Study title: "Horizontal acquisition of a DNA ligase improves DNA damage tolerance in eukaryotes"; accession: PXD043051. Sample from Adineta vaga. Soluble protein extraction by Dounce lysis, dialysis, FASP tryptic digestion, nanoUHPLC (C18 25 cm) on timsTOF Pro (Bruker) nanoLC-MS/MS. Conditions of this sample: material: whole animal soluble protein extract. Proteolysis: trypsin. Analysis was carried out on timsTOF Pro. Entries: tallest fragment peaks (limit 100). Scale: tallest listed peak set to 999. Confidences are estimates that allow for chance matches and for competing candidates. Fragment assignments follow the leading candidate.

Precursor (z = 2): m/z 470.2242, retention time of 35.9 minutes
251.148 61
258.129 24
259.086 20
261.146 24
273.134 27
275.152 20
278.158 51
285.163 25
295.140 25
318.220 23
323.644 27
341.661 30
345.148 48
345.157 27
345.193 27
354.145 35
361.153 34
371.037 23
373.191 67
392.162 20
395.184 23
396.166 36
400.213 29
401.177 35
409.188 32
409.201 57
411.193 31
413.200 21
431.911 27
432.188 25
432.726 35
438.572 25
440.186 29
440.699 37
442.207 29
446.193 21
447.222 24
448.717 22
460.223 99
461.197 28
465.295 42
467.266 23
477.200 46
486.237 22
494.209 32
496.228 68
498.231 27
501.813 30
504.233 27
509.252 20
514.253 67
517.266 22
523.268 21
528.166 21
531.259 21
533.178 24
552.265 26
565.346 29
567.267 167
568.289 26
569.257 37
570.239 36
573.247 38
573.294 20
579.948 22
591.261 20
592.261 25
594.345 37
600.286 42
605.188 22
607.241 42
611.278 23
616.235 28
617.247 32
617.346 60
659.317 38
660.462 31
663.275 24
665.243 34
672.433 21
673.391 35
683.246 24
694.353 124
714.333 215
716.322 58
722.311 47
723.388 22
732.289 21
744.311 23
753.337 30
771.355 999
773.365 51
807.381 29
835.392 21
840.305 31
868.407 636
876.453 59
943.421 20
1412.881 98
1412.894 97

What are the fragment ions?
771.36 is y7 | 868.41 is y8 | 714.33 is y6 | 567.27 is y5 | 460.22 is PGFAS internal | 496.23 is y4 | 373.19 is b4 | 278.16 is y2 | 409.19 is y3 | 753.34 is y7-18 | 345.19 is a4 | 531.26 is b6 | 392.16 is y3-17 | 591.26 is PGFASM internal

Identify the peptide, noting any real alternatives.
APGFASMMK [0.99]

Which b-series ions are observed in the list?
b4 and b6.

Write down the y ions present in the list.
y2, y3, y4, y5, y6, y7 and y8.

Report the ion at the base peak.
It is y7 at m/z 771.355: the last 7 residues (GFASMMK), charge 1+.